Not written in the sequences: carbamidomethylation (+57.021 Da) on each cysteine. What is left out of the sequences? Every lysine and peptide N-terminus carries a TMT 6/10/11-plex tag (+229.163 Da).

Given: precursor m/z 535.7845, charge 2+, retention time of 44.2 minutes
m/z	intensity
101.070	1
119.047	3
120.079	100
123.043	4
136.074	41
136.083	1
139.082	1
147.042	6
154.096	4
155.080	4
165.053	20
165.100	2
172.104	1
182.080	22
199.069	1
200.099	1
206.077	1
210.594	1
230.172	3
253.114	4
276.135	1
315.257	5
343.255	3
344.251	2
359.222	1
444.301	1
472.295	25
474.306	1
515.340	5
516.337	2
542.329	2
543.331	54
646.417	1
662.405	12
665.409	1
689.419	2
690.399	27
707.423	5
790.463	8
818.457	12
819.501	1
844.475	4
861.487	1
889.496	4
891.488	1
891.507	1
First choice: LEAFQAY
Confidence: probable, 90%
Modified residues: only the fixed ones; Chemical formula: C48[13C]4H76N9[15N]O14; Monoisotopic mass: 1069.5647 Da; Mass error: -9.6 ppm; Share of listed intensity explained: 80%; Bonds covered: 6 of 6; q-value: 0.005; Protein: WW domain-containing protein (HaLaN_11147, A0A699Z762); Location: 262-268; Cleavage: one end was not made by the enzyme; Order taken from the database: none
Fragment annotation: {"y1": 182.080, "y2": 253.114, "b1": 343.255, "b2": 472.295, "b3": 543.331, "b4": 690.399, "b5": 818.457, "b6": 889.496, "a1": 315.257, "a2": 444.301, "a3": 515.340, "a4": 662.405, "a5": 790.463, "int FQ": 276.135, "immonium Q": 101.070, "immonium F": 120.079, "immonium Y": 136.074}

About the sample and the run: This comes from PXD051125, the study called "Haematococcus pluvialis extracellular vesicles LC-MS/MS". Experimental condition: organism: Haematococcus pluvialis; material: extracellular vesicles from culture medium; treatment: high light (350 µmol/m2/s) and sodium acetate (45 mM) stress; extract: exosome protein extraction kit, tryptic peptides; method: TMT labelling, HPLC fractionation, LC-MS/MS. Protein cleavage by trypsin.